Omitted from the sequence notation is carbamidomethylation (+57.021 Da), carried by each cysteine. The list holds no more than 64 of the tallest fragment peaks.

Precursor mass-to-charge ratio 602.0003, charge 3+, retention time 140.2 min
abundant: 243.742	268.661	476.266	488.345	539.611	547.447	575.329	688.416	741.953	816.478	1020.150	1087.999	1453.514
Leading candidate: LNDGQFTVIQLVGMLR
Confidence: 0.90
Calculated mass: 1802.9713 Da
Cleavages seen: 4 of 15
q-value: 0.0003
Precursor neutral mass: 1802.979 Da
Assigned peaks:
476.266 y4
575.329 y5
688.416 y6
816.478 y7

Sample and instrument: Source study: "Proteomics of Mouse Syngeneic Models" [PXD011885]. Sample: Mus musculus. Sample details: strain: LLCsr; tumor type: lung cancer; extract: membrane-enriched fraction. Protein cleavage by trypsin. Data were collected with HCD fragmentation on Q Exactive.